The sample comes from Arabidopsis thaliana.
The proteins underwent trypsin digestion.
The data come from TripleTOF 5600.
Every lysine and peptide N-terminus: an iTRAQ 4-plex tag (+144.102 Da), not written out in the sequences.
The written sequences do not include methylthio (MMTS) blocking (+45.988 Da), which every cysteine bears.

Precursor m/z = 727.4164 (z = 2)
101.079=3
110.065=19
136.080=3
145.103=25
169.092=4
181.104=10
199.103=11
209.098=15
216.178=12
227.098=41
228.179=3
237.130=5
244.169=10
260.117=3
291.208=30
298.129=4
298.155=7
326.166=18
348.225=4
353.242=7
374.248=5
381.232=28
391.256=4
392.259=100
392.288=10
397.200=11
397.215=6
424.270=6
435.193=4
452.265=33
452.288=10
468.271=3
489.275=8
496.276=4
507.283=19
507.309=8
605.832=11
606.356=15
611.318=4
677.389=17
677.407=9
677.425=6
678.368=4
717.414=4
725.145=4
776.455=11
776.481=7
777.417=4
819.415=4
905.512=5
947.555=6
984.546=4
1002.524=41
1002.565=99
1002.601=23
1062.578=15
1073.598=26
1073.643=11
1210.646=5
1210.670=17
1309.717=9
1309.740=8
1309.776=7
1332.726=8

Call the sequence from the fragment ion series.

Precursor m/z 727.4164 at 2+ works out to 1452.818 Da neutral mass.

y series, reading in from the C-terminus, initial value water plus a proton (19.018):
y2 392.259: +373.241 = a gap that may be K(+144.10) + T (this step gives no order)
y3 507.283: +115.024 = D
y4 606.356: +99.073 = V
y5 677.389: +71.033 = A
y6 776.455: +99.066 = V
y7 905.512: +129.057 = E
y8 1002.565: +97.053 = P
y9 1073.598: +71.033 = A
y10 1210.646: +137.048 = H
Subtract the last y ion from the whole peptide (MH+): 243.18 = V with the terminal +144.10

The b ladder begins at 1.007 (a proton) and is read from the N-terminus:
b2 381.232: +380.225 = a gap that may be H + V, after taking off the terminal +144.10 (this step gives no order)
b3 452.265: +71.033 = A
b5 678.368: +226.103 = a gap that may be E + P (this step gives no order)
b 947.555: +269.187 = a gap that may be L/I + R (this step gives no order)
b 1062.578: +115.023 = D
What is left from the last b ion to MH+ less water: 373.24 = a gap that may be K(+144.10) + T (this step gives no order)

Partial sequence: VHAPEVAVD[373.241 Da].

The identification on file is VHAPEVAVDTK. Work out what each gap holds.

The gap of 373.241 is TK[+144.1021], calculated 373.245.
The whole peptide comes to 1452.818 Da, against 1452.818 measured.

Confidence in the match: firm, 99%
Identified fragments:
y2: 392.259
y8: 1002.565
b3: 452.265
b2: 381.232
y9: 1073.598
y3: 507.283
y5: 677.389
b9: 1062.578
y4: 606.356
y6: 776.455
y10²⁺: 605.832
y3-H2O: 489.275
a2: 353.242
b8: 947.555
y7: 905.512
y2-H2O: 374.248
y10: 1210.646
y8-H2O: 984.546
b5: 678.368
internal-PEVAV: 496.276